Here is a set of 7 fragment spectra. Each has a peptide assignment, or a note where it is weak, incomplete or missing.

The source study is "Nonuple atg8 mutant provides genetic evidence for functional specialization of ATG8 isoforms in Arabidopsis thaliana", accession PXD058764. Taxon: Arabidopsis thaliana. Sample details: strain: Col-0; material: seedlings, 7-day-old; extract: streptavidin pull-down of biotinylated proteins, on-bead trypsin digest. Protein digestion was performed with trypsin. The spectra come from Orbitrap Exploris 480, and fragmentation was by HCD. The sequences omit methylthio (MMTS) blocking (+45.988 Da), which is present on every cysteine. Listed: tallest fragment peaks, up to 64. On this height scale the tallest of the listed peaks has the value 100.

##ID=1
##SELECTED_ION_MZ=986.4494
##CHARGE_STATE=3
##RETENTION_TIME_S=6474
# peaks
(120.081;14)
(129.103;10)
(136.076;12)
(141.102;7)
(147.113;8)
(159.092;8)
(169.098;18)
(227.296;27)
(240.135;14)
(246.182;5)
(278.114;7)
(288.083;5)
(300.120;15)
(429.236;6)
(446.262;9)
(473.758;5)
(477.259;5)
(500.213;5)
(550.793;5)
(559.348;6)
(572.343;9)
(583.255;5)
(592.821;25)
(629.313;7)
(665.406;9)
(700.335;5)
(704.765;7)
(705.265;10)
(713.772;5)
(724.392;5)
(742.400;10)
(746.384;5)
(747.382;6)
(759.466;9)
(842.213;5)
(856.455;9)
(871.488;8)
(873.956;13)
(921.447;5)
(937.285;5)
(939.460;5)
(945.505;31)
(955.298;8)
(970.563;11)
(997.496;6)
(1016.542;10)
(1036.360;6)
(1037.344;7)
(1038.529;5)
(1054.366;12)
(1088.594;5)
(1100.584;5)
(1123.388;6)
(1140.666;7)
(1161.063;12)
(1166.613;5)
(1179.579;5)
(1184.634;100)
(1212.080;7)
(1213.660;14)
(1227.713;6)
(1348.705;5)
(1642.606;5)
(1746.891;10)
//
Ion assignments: y1 = 147.113 | y2 = 246.182 | y8 = 945.505 | y9 = 1016.542 | y11 = 1184.634 | y11 2+ = 592.821 | b3 = 288.083 | b8 = 842.213 | b9 = 955.298 | b10 = 1054.366 | y1-H2O = 129.103 | y11-H2O = 1166.613 | b9-H2O = 937.285 | b10-H2O = 1036.360 | b10-NH3 = 1037.344 | b11-H2O = 1123.388 | b16-H2O = 1642.606 | internal PAA = 240.135 | internal ETVV = 429.236 | internal PSWE = 500.213 | internal PSWETV = 700.335 | imm(W) = 159.092
Top candidate: N(+0.98)GDCSNGM(+15.99)IVSTTTESIPAAPSWETVVK (80%) or NGDCSN(+0.98)GM(+15.99)IVSTTTESIPAAPSWETVVK (5%)
Positional isomers that this scan does not fully resolve.

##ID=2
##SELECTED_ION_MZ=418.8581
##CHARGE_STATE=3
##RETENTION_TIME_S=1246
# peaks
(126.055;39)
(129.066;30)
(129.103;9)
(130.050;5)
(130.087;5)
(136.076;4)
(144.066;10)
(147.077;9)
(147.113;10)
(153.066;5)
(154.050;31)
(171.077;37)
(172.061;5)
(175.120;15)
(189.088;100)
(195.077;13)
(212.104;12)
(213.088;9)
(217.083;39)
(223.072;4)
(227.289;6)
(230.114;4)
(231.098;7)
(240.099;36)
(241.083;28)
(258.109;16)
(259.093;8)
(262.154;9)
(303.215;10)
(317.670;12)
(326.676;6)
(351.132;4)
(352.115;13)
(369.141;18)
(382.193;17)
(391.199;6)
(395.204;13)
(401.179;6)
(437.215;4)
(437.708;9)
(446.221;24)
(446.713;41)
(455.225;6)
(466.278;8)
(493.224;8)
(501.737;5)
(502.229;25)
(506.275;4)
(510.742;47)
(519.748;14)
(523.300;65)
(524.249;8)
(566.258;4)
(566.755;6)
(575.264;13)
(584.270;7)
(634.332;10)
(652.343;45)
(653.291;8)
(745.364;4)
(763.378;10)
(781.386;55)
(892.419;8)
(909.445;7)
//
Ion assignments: y1 = 147.113 | y2 = 303.215 | y3 = 466.278 | y4 = 523.300 | y4 2+ = 262.154 | y5 = 652.343 | y5 2+ = 326.676 | y6 = 781.386 | y6 2+ = 391.199 | y7 = 909.445 | y7 2+ = 455.225 | y8 2+ = 519.748 | y9 2+ = 584.270 | b2 = 217.083 | y1-H2O = 129.103 | y1-NH3 = 130.087 | y4-NH3 = 506.275 | y5-H2O = 634.332 | y5-H2O 2+ = 317.670 | y6-H2O = 763.378 | y6-H2O 2+ = 382.193 | y7-NH3 = 892.419 | y7-H2O 2+ = 446.221 | y7-NH3 2+ = 446.713 | y8-H2O 2+ = 510.742 | y9-H2O 2+ = 575.264 | a2 = 189.088 | internal EQ-CO = 230.114 | internal EE-CO = 231.098 | internal EQ-H2O = 240.099 | internal EE-H2O = 241.083 | internal EQ = 258.109 | internal EE = 259.093 | imm(Y) = 136.076
Top candidate: SEEQEEGYRK (99%)
Theoretical neutral mass: 1253.5524 Da
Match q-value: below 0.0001
Source protein: Uncharacterized protein At5g39570 (At5g39570, Q9FKA5)
Protein's organism: Arabidopsis thaliana

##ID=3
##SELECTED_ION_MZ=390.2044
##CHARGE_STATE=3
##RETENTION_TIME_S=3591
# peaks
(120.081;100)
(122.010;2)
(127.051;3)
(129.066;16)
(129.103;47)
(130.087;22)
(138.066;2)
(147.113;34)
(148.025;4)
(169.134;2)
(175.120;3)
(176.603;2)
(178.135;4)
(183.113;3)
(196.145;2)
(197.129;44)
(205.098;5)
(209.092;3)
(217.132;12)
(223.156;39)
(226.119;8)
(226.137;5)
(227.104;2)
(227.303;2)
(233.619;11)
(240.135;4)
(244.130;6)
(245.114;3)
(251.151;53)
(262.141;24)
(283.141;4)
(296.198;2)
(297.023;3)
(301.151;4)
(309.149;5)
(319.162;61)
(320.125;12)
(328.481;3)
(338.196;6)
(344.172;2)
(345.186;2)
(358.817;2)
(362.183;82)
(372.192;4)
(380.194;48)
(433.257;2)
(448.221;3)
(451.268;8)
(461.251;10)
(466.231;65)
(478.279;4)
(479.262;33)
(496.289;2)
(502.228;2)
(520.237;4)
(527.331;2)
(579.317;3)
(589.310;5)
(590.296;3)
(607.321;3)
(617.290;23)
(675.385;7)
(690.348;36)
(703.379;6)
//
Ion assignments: y1 = 147.113 | y2 = 262.141 | y3 = 319.162 | y4 = 466.231 | y4 2+ = 233.619 | y5 = 579.317 | y6 = 690.348 | b2 = 251.151 | b3 = 380.194 | b4 = 479.262 | b4 2+ = 240.135 | b5 = 590.296 | b6 = 703.379 | y1-H2O = 129.103 | y1-NH3 = 130.087 | y2-H2O = 244.130 | y2-NH3 = 245.114 | y3-H2O = 301.151 | y4-H2O = 448.221 | b3-H2O = 362.183 | b4-H2O = 461.251 | a2 = 223.156 | a4 = 451.268 | a6 = 675.385 | internal FG = 205.098 | internal FGD = 320.125 | internal Q(-17.03)IF = 372.192 | imm(F) = 120.081
Top candidate: HIEVQ(-17.03)IFGDK (70%)

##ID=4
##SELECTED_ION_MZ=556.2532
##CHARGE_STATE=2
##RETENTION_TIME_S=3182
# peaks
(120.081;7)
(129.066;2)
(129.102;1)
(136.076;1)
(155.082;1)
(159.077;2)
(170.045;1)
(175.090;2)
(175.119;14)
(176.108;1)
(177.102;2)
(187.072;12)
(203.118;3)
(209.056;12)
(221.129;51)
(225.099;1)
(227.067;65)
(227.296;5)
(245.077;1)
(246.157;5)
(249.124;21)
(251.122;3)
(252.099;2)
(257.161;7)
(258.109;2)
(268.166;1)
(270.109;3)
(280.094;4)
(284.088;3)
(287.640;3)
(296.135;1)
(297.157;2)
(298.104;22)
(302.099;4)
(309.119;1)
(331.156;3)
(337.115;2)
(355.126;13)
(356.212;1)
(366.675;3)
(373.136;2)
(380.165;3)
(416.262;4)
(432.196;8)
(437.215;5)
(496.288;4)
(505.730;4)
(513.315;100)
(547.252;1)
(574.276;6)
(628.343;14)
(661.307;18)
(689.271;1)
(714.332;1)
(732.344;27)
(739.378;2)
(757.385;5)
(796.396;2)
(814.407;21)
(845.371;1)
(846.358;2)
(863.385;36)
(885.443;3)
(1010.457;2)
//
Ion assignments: y1 = 175.119 | y2 = 246.157 | y4 = 416.262 | y5 = 513.315 | y5 2+ = 257.161 | y6 = 628.343 | y7 = 757.385 | y8 = 814.407 | y9 = 885.443 | b2 = 227.067 | b3 = 298.104 | b4 = 355.126 | y5-NH3 = 496.288 | y7-H2O = 739.378 | y8-H2O = 796.396 | b2-H2O = 209.056 | b3-H2O = 280.094 | b4-H2O = 337.115 | a3 = 270.109 | precursor-H2O 2+ = 547.252 | internal AG = 129.066 | internal PG = 155.082 | internal GE-CO = 159.077 | internal GE = 187.072 | internal ED = 245.077 | internal AGE = 258.109 | internal PGL = 268.166 | internal GED-H2O = 284.088 | internal GED = 302.099 | internal AGED = 373.136
Top candidate: EN(-17.03)AGEDPGLAR (75%)

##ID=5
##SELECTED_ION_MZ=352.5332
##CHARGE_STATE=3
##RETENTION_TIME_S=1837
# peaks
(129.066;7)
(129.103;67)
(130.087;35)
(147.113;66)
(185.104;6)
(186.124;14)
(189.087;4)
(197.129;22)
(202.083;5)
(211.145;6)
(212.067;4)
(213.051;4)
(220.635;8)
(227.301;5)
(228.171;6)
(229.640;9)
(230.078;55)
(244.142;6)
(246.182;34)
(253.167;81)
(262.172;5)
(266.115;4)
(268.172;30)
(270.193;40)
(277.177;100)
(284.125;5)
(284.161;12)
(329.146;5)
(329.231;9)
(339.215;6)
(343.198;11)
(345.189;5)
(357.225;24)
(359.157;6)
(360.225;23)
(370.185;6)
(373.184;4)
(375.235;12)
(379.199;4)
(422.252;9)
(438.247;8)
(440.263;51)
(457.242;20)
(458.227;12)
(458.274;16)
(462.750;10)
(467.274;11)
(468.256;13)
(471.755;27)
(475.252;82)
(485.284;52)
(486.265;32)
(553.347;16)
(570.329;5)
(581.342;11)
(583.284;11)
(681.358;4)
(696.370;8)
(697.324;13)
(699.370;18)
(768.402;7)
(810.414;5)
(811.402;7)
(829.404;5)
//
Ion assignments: y1 = 147.113 | y2 = 246.182 | y3 = 360.225 | y4 = 475.252 | y6 = 699.370 | y8 2+ = 471.755 | b2 = 270.193 | b3 = 357.225 | b4 = 468.256 | b5 = 581.342 | b6 = 696.370 | b7 = 810.414 | y1-H2O = 129.103 | y1-NH3 = 130.087 | y2-H2O = 228.171 | y3-NH3 = 343.198 | y4-H2O = 457.242 | y4-NH3 = 458.227 | y5-H2O = 570.329 | y6-H2O = 681.358 | y8-H2O 2+ = 462.750 | b2-NH3 = 253.167 | b3-H2O = 339.215 | a3 = 329.231 | a4 = 440.263 | a5 = 553.347 | internal DN-CO = 202.083 | internal DN = 230.078 | internal RS = 244.142 | internal DNV = 329.146
Top candidate: LRSE(-18.01)IDNVK (70%) or LRS(-18.01)EIDNVK (5%)
Positional isomers that this scan does not fully resolve.

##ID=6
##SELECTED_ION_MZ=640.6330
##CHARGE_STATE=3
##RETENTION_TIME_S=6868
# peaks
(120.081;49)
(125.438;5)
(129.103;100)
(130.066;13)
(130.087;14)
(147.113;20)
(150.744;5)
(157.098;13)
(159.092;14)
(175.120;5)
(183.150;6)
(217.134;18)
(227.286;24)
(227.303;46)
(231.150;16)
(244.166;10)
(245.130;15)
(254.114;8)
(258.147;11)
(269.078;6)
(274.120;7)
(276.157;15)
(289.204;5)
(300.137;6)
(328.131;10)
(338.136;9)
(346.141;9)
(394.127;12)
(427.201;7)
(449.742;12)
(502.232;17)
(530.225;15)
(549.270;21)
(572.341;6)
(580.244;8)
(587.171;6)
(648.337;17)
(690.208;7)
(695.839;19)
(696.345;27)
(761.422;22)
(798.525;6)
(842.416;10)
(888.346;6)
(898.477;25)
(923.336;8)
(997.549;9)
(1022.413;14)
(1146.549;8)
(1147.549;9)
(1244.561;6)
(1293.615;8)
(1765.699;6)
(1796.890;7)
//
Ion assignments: y1 = 147.113 | y2 = 276.157 | y4 = 549.270 | y5 = 648.337 | y6 = 761.422 | y7 = 898.477 | y7 2+ = 449.742 | y8 = 997.549 | y9 = 1146.549 | y10 = 1293.615 | y11 2+ = 695.839 | b2 = 157.098 | b3 = 254.114 | b5 = 530.225 | b9 = 1022.413 | b10 2+ = 580.244 | y1-NH3 = 130.087 | y2-H2O = 258.147 | a2 = 129.103 | a5 = 502.232 | internal FP-CO = 217.134 | internal FP = 245.130 | internal SW = 274.120 | internal PFC = 394.127 | imm(F) = 120.081 | imm(W) = 159.092 | y11 2+ 13C = 696.345 | y9 13C = 1147.549
Top candidate: GVD(-18.01)EFPFCVHLVSWEK (70%) or GVDE(-18.01)FPFCVHLVSWEK (15%)
Positional isomers that this scan does not fully resolve.

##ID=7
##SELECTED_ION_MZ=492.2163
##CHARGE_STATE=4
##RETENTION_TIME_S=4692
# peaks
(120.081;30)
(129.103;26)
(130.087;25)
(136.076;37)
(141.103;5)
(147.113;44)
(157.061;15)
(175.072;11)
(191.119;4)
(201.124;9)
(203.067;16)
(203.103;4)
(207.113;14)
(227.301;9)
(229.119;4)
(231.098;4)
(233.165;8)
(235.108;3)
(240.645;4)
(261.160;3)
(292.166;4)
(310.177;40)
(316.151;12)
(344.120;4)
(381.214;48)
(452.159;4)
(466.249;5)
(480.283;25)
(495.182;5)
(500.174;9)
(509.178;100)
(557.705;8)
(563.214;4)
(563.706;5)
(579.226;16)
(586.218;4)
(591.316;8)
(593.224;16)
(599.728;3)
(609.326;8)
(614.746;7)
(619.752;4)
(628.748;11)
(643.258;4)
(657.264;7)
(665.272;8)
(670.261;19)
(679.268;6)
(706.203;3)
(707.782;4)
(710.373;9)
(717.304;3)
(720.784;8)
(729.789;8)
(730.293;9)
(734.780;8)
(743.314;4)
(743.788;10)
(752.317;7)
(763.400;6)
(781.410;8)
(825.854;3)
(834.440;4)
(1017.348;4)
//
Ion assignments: y1 = 147.113 | y2 = 310.177 | y3 = 381.214 | y4 = 480.283 | y4 2+ = 240.645 | y5 = 609.326 | y6 = 710.373 | y7 = 781.410 | y14 2+ = 752.317 | y15 2+ = 825.854 | b2 = 203.067 | b3 = 316.151 | y1-H2O = 129.103 | y1-NH3 = 130.087 | y2-H2O = 292.166 | y5-H2O = 591.316 | y7-H2O = 763.400 | y8-H2O = 834.440 | y9-H2O 2+ = 466.249 | y14-H2O 2+ = 743.314 | a2 = 175.072 | internal DL-CO = 201.124 | internal TE-CO = 203.103 | internal AY-CO = 207.113 | internal DL = 229.119 | internal TE = 231.098 | internal LF-CO = 233.165 | internal AY = 235.108 | internal LF = 261.160 | imm(F) = 120.081 | imm(Y) = 136.076
Top candidate: SDLFADESNPAATEVAYK with a potassium ion in place of a proton (+37.956 Da) (unlocalised) (90%)